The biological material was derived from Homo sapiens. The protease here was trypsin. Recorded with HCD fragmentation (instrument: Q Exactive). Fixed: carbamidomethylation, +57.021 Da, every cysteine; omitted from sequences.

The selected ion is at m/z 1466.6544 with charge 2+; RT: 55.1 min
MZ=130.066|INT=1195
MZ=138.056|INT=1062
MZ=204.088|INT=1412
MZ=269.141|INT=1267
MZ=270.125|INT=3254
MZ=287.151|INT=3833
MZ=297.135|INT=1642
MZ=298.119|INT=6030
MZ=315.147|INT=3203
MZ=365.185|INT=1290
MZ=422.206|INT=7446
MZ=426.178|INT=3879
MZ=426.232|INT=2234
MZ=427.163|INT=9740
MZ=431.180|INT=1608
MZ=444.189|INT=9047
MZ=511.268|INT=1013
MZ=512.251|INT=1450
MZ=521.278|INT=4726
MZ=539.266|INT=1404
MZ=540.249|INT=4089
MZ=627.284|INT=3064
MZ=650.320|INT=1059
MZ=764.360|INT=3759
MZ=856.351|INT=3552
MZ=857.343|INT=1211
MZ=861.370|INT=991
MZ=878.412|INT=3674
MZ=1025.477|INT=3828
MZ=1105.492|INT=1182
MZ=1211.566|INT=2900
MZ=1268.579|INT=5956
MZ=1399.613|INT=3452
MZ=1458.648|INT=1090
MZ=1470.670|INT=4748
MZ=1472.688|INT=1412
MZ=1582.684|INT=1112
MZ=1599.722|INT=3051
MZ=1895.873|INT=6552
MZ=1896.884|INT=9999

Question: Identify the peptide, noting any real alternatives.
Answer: QWEISDDYPSLQAMGWFNNEVGSMK, probability 99%

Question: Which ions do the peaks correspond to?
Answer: 1896.88 = y17 13C, 427.16 = b3-NH3, 444.19 = b3, 422.21 = y4, 1895.87 = y17, 298.12 = b2-NH3, 1268.58 = y11, 1470.67 = y13, 521.28 = y5, 540.25 = b4-NH3, 426.18 = b3-H2O, 287.15 = a2, 1025.48 = y9, 764.36 = y7, 878.41 = y8, 856.35 = b7-H2O, 1399.61 = y12, 315.15 = b2, 627.28 = b5-NH3, 1211.57 = y10, 297.14 = b2-H2O, 431.18 = int ISDD, 539.27 = b4-H2O, 365.19 = y3, 857.34 = b7-NH3, 650.32 = y6, 861.37 = y8-NH3